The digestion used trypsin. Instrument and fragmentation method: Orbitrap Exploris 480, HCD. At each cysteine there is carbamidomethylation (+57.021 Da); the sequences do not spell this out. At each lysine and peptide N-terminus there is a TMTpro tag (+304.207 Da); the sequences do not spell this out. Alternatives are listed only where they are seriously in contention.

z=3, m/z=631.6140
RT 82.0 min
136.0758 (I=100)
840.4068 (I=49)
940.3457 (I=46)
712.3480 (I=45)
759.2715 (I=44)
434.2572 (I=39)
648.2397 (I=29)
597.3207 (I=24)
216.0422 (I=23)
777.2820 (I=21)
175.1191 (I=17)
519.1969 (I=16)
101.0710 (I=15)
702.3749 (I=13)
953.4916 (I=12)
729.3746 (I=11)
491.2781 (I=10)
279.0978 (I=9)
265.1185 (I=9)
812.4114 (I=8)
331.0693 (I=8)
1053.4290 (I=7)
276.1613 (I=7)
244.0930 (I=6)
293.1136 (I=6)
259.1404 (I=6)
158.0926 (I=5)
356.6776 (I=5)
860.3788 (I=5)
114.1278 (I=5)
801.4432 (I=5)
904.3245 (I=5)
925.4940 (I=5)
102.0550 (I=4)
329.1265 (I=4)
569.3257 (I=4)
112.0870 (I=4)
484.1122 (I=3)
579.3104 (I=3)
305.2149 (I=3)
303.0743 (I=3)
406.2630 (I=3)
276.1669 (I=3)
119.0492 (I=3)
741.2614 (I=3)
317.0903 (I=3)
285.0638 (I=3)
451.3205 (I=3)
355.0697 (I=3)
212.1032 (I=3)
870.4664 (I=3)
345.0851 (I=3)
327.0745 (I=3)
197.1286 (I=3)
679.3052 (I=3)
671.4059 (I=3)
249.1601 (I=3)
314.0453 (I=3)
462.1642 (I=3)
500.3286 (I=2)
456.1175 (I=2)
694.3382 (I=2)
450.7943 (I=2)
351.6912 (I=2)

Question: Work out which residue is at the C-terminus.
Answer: R, arginine.

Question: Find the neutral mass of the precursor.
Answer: 1891.820 Da, which is the difference m/z − 1.00728 multiplied by 3.

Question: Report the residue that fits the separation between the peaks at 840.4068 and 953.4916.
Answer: A residue mass of 113.0841, that of leucine or isoleucine (L/I), matches the observed gap of 113.0848.

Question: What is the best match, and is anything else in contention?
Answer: EYDQLYEEY(ph)TR - secure, 99%

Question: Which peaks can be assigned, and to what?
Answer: Q immonium at 101.0710, E immonium at 102.0550, R-NH3 immonium at 112.0870, Y immonium at 136.0758, y_1-NH3 at 158.0926, y_1 at 175.1191, Y(ph) immonium at 216.0422, internal DQ at 244.0930, y_2-NH3 at 259.1404, internal YE-CO at 265.1185, y_2 at 276.1669, internal YD at 279.0978, internal YE at 293.1136, cleaved tag at 305.2149, internal Y(ph)T-CO at 317.0903, internal Y(ph)T-H2O at 327.0745, internal Y(ph)T at 345.0851, a_1 at 406.2630, b_1 at 434.2572, y_6-NH3 2+ at 462.1642, y_3 at 519.1969, a_2 at 569.3257, b_2-H2O at 579.3104, b_2 at 597.3207, y_4 at 648.2397, b_3-H2O at 694.3382, b_3 at 712.3480, y_5-H2O at 759.2715, y_5 at 777.2820, a_4 at 812.4114, b_4 at 840.4068, a_5 at 925.4940, y_6 at 940.3457, b_5 at 953.4916, y_7 at 1053.4290

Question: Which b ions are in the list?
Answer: b1, b2, b3, b4 and b5.

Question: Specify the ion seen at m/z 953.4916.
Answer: m/z 953.4916 is b_5: the first 5 residues (EYDQL), charge 1+.

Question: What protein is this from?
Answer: Phosphatidylinositol 3-kinase regulatory subunit beta (PIK3R2, O00459), residues 459 to 469.